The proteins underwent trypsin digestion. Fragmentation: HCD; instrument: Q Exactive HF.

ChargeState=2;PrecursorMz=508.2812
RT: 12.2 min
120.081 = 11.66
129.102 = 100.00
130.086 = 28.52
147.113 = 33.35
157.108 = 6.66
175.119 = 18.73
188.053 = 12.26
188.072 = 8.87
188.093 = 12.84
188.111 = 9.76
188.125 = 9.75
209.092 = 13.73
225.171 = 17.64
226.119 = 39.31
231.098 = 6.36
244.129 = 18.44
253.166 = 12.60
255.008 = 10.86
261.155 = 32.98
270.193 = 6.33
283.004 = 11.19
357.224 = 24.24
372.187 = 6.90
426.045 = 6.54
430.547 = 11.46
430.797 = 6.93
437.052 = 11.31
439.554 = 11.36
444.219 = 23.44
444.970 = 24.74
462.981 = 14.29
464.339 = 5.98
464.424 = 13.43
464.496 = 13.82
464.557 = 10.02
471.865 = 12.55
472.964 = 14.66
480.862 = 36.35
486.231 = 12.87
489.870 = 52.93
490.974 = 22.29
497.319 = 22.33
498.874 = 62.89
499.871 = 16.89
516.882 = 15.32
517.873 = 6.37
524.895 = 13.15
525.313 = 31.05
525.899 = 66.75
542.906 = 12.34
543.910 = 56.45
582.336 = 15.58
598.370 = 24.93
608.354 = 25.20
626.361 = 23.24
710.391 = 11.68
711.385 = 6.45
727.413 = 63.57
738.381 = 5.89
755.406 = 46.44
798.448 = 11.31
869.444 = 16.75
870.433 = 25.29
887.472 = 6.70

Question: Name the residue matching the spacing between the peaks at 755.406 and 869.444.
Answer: Taking the difference yields 114.038, in agreement with asparagine (N), residue mass 114.043.

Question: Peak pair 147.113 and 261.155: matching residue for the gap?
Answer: Measured gap 114.042 versus residue mass 114.043: a match to asparagine (N).

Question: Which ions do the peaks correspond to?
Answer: 129.102 y1-H2O, 727.413 a7, 755.406 b7, 147.113 y1, 261.155 y2, 525.313 b5, 130.086 y1-NH3, 608.354 b6-H2O, 598.370 a6, 357.224 b3, 626.361 b6, 497.319 a5, 244.129 y2-NH3, 869.444 b8, 253.166 b2-NH3, 372.187 y3-H2O, 270.193 b2, 738.381 b7-NH3

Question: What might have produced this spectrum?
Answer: RLSPATENK
Confidence: almost certain, 99%

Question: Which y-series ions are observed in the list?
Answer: y1 and y2.

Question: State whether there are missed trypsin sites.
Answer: Yes, 1: after R1.